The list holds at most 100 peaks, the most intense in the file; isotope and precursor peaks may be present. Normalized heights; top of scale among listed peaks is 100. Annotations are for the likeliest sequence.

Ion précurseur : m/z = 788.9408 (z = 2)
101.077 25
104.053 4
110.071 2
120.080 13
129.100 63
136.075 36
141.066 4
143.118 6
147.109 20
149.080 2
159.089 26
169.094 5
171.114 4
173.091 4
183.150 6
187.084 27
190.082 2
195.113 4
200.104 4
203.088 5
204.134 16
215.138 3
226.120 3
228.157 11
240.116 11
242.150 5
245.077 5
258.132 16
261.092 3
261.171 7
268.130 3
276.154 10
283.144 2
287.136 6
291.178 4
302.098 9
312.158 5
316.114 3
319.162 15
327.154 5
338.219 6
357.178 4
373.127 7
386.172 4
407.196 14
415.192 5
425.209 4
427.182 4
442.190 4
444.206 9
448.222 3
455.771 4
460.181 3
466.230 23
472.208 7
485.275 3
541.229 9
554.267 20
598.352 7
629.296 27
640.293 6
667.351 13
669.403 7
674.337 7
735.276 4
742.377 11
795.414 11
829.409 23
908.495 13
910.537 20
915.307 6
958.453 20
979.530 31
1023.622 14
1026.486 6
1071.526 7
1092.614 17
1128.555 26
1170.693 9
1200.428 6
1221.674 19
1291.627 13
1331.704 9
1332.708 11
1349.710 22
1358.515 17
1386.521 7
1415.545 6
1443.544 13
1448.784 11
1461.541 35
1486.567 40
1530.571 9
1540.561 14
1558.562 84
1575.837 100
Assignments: 276.154 is y2 +EK, 407.196 is y3 +M, 554.267 is y4 +F, 667.351 is y5 +I, 795.414 is y6 +Q, 908.495 is y7 +L, 979.530 is y8 +A, 1092.614 is y9 +I, 1221.674 is y10 +E, 1349.710 is y11 +Q, 1448.784 is y12 +V, 485.275 is b4, 598.352 is b5 +I, 669.403 is b6 +A, 910.537 is b8 +LQ, 455.771 is b8^2, 1023.622 is b9 +I, 1170.693 is b10 +F, 1331.704 is y11-H2O, 1332.708 is y11-NH3, 338.219 is b3-H2O, 357.178 is int. VQE, 104.053 is imm M, 120.080 is imm F
Candidate: KVQEIALQIFMEK (confidence 99%)
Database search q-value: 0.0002; Order not shown by the fragments: E12-K13
Apparently also in the isolation window: ADEGVSVSAQQYGLESLYFDGK, charge 3, m/z 788.37; its peaks: 204.134 is y2, 316.114 is b3, 319.162 is y3, 466.230 is y4, 472.208 is b5, 629.296 is y5, 742.377 is y6, 829.409 is y7, 958.453 is y8, 1128.555 is y10, 1291.627 is y11

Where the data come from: Species of origin: Acipenser baerii. Enzymatic digestion was performed using trypsin. Acquisition instrument: Orbitrap Exploris 480.